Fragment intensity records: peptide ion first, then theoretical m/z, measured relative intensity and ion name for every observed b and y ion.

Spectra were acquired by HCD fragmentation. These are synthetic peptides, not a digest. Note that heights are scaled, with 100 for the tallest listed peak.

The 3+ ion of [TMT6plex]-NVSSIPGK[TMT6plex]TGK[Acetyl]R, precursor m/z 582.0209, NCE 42
(175.119,72) (y(1))
(344.213,87) (b(1))
(345.224,18) (y(2))
(402.246,11) (y(3))
(443.282,47) (b(2))
(459.290,2) (y(6)^2)
(503.294,12) (y(4))
(507.816,54) (y(7)^2)
(530.314,47) (b(3))
(564.359,8) (y(8)^2)
(607.875,9) (y(9)^2)
(617.346,100) (b(4))
(621.385,5) (b(8)^2)
(651.391,12) (y(10)^2)
(700.419,7) (b(10)^2)
(700.925,13) (y(11)^2)
(730.430,26) (b(5))
(917.573,8) (y(6))
(1014.626,45) (y(7))
(1214.742,4) (y(9))
(1301.774,7) (y(10))

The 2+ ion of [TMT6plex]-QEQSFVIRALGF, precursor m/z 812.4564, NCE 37
(166.086,11) (y(1))
(223.108,12) (y(2))
(336.192,5) (y(3))
(358.229,46) (b(1))
(487.271,44) (b(2))
(563.330,17) (y(5))
(609.346,38) (b(8)^2)
(615.330,32) (b(3))
(644.864,14) (b(9)^2)
(676.414,13) (y(6))
(701.406,18) (b(10)^2)
(702.362,43) (b(4))
(729.917,16) (b(11)^2)
(775.482,16) (y(7))
(849.430,93) (b(5))
(922.551,19) (y(8))
(948.499,100) (b(6))
(1009.583,32) (y(9))
(1061.583,30) (b(7))
(1137.641,36) (y(10))
(1266.684,50) (y(11))

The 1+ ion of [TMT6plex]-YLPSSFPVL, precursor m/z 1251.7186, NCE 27
(328.223,12) (y(3))
(393.234,20) (b(1))
(475.292,3) (y(4))
(506.318,75) (b(2))
(603.370,2) (b(3))
(690.402,12) (b(4))
(746.408,33) (y(7))
(777.434,34) (b(5))
(859.492,13) (y(8))
(924.503,100) (b(6))
(1021.556,3) (b(7))
(1120.624,22) (b(8))

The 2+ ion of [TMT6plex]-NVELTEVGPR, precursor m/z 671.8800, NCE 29
(175.119,7) (y(1))
(329.193,6) (y(3))
(344.213,34) (b(1))
(428.262,93) (y(4))
(443.282,24) (b(2))
(572.324,32) (b(3))
(658.352,6) (y(6))
(685.408,16) (b(4))
(771.436,29) (y(7))
(786.456,18) (b(5))
(900.479,35) (y(8))
(915.498,100) (b(6))
(999.547,32) (y(9))
(1014.567,39) (b(7))
(1071.588,28) (b(8))

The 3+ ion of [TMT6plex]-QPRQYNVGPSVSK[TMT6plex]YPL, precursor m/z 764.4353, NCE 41
(132.102,2) (y(1))
(229.155,93) (y(2))
(306.195,22) (b(3)^2)
(358.229,100) (b(1))
(370.224,8) (b(4)^2)
(392.218,10) (y(3))
(451.756,10) (b(5)^2)
(455.282,5) (b(2))
(508.777,67) (b(6)^2)
(558.312,13) (b(7)^2)
(586.822,38) (b(8)^2)
(611.383,13) (b(3))
(635.349,10) (b(9)^2)
(678.865,33) (b(10)^2)
(749.476,8) (y(4))
(771.915,12) (b(12)^2)
(836.508,24) (y(5))
(902.505,6) (b(5))
(935.576,7) (y(6))
(1016.547,20) (b(6))
(1022.608,4) (y(7))
(1115.616,6) (b(7))
(1119.661,4) (y(8))
(1172.637,15) (b(8))
(1176.683,8) (y(9))
(1356.722,4) (b(10))
(1542.823,6) (b(12))

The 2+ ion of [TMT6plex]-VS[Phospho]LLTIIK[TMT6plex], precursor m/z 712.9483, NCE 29
(329.239,65) (b(1))
(376.276,86) (y(1))
(489.360,69) (y(2))
(496.237,28) (b(2))
(602.444,31) (y(3))
(609.321,20) (b(3))
(703.492,100) (y(4))
(722.405,46) (b(4))
(816.576,59) (y(5))
(929.660,57) (y(6))
(1049.621,25) (b(7))
(1096.658,13) (y(7))

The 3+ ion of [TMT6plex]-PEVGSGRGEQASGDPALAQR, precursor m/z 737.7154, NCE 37
(175.119,12) (y(1))
(303.178,2) (y(2))
(328.198,2) (y(6)^2)
(374.215,3) (y(3))
(456.266,8) (b(2))
(456.759,4) (b(7)^2)
(487.299,1) (y(4))
(549.791,6) (b(9)^2)
(555.334,4) (b(3))
(558.336,1) (y(5))
(612.355,2) (b(4))
(613.820,3) (b(10)^2)
(649.339,2) (b(11)^2)
(655.389,98) (y(6))
(692.855,2) (b(12)^2)
(699.387,2) (b(5))
(721.365,2) (b(13)^2)
(728.369,1) (y(14)^2)
(756.409,2) (b(6))
(778.879,100) (b(14)^2)
(827.405,4) (b(15)^2)
(828.906,3) (y(17)^2)
(862.924,13) (b(16)^2)
(878.440,6) (y(18)^2)
(914.469,5) (y(9))
(919.466,4) (b(17)^2)
(954.984,3) (b(18)^2)
(985.506,3) (y(10))
(1019.014,5) (b(19)^2)
(1113.565,2) (y(11))
(1299.629,2) (y(13))

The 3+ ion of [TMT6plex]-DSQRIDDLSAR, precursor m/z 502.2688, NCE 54
(175.119,100) (y(1))
(246.156,14) (y(2))
(333.188,16) (y(3))
(345.197,76) (b(1))
(358.698,14) (b(4)^2)
(415.240,2) (b(5)^2)
(432.229,33) (b(2))
(446.272,44) (y(4))
(472.754,21) (b(6)^2)
(473.259,9) (y(8)^2)
(530.267,16) (b(7)^2)
(560.288,20) (b(3))
(561.299,18) (y(5))
(580.805,1) (y(10)^2)
(676.326,8) (y(6))
(789.410,4) (y(7))

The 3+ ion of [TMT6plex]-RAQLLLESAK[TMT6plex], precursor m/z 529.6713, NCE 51
(193.639,26) (b(1)^2)
(229.158,22) (b(2)^2)
(293.187,100) (b(3)^2)
(349.729,44) (b(4)^2)
(376.276,94) (y(1))
(386.271,35) (b(1))
(406.271,30) (b(5)^2)
(445.281,4) (y(6)^2)
(447.313,43) (y(2))
(457.308,76) (b(2))
(462.813,11) (b(6)^2)
(534.345,56) (y(3))
(585.367,61) (b(3))
(663.387,31) (y(4))
(698.451,39) (b(4))
(776.472,11) (y(5))
(811.535,19) (b(5))

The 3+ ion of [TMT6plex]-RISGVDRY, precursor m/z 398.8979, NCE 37
(182.081,15) (y(1))
(193.639,32) (b(1)^2)
(250.181,3) (b(2)^2)
(293.697,4) (b(3)^2)
(322.208,28) (b(4)^2)
(338.182,59) (y(2))
(371.742,17) (b(5)^2)
(386.271,6) (b(1))
(429.256,100) (b(6)^2)
(453.209,44) (y(3))
(552.278,20) (y(4))
(609.299,56) (y(5))
(643.409,7) (b(4))
(696.331,48) (y(6))
(809.415,15) (y(7))
(857.504,6) (b(6))

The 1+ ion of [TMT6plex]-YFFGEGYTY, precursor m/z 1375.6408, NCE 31
(283.129,4) (y(2))
(393.234,87) (b(1))
(540.302,100) (b(2))
(687.370,67) (b(3))
(744.392,54) (b(4))
(873.434,96) (b(5))
(930.456,84) (b(6))
(1093.519,62) (b(7))
(1194.567,31) (b(8))